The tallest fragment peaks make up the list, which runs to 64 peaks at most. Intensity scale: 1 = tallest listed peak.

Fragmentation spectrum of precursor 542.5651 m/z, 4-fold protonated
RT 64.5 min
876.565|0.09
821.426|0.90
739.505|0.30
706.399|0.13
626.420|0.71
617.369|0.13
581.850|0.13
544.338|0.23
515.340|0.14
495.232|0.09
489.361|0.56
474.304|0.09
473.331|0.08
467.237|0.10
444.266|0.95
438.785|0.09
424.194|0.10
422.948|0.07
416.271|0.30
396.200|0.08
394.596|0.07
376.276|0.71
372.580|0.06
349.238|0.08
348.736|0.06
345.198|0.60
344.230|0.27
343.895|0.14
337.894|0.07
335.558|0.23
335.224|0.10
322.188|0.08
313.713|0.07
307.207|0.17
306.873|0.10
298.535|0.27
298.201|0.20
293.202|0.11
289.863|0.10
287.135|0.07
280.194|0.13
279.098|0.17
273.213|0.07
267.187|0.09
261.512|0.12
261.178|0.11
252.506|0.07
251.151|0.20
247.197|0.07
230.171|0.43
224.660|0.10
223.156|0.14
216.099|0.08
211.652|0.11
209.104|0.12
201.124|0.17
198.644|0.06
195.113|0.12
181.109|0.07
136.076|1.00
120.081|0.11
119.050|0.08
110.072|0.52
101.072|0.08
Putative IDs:
1) [TMT6plex]-DVVYDIASQAHLHLK[TMT6plex] (0.99)
Modifications: a TMT 6/10/11-plex tag on the N-terminus and a TMT 6/10/11-plex tag on K15
Calculated monoisotopic mass: 2166.2203 Da
Precursor error: +5.1 ppm
Explained intensity: 69%
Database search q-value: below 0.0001
Protein's organism: Mus musculus
Precursor neutral mass: 2166.231 Da
Residues whose order the peaks leave open: V3-Y4, S8-Q9
Peak identities: 136.076 Y immonium | 444.266 b2 | 821.426 b5 | 376.276 y1 | 626.420 y3 | 345.198 b1 | 489.361 y2 | 110.072 H immonium | 230.171 cleaved tag | 416.271 a2 | 739.505 y4 | 251.151 int HL | 279.098 int YD | 515.340 a3 | 223.156 int HL-CO | 617.369 y9 2+ | 706.399 b4 | 581.850 y8 2+ | 209.104 int AH | 424.194 int SQAH | 474.304 y6 2+ | 876.565 y5 | 438.785 y5 2+ | 216.099 int SQ | 101.072 Q immonium | 322.188 int AHL | 287.135 int ASQ | 313.713 y3 2+ | 181.109 int AH-CO

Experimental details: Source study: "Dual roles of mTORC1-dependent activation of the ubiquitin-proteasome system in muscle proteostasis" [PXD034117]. Taxonomy: Mus musculus. Sample details: material: skeletal muscle. The digest was prepared with trypsin. MS/MS acquired on Q Exactive HF.